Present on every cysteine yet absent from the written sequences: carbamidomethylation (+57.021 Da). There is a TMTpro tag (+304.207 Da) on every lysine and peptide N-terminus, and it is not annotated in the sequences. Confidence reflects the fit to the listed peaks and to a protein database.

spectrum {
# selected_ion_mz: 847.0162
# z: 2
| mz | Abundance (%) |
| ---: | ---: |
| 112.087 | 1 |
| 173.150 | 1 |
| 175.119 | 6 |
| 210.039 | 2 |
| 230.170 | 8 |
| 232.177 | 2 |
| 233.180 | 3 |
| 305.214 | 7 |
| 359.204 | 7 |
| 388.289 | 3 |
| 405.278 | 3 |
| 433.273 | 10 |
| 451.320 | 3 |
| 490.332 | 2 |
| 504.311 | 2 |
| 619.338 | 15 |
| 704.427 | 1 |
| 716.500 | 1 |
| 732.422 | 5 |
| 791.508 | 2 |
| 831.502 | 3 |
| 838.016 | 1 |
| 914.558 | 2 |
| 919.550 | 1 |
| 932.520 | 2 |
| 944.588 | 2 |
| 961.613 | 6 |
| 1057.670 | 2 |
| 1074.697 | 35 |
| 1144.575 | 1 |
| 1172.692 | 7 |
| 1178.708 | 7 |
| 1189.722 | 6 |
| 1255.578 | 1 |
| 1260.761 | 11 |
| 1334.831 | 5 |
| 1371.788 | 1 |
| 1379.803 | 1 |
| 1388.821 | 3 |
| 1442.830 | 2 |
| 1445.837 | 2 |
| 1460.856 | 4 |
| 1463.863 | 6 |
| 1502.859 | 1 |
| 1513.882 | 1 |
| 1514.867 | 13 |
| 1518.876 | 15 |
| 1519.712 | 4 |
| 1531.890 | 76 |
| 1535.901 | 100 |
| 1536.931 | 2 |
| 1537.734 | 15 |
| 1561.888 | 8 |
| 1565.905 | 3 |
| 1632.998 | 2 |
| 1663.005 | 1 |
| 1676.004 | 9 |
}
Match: QADIIGKPSR, probability 0.99
PTMs: only the fixed ones
Molecular formula: C62[13C]14H131N17[15N]4O21
Theoretical neutral mass: 1692.0179 Da
Bonds covered: 7 of 9
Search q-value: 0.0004
Source protein: Glycerol-3-phosphate phosphatase (PGP, A6NDG6)
Location: 229-238
Measured neutral mass: 1692.018 Da
Annotation: 1074.697 (y7), 619.338 (b3), 1260.761 (y9), 433.273 (b1), 359.204 (y3), 1172.692 (y8-NH3), 305.214 (whole tag), 961.613 (y6), 175.119 (y1), 1189.722 (y8), 732.422 (b4), 1334.831 (b7), 831.502 (y5-NH3), 405.278 (a1), 504.311 (b2), 1057.670 (y7-NH3), 791.508 (y4), 944.588 (y6-NH3), 716.500 (internal IIGK), 838.016 (p-H2O++), 704.427 (a4), 112.087 (imm. R-NH3)

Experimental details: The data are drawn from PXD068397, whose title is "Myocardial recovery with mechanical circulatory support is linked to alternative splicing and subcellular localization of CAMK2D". Biological source: Homo sapiens. Protease for the digest: trypsin. Acquired on Q Exactive HF-X. The software merged each recognised isotope cluster into one peak at charge 1.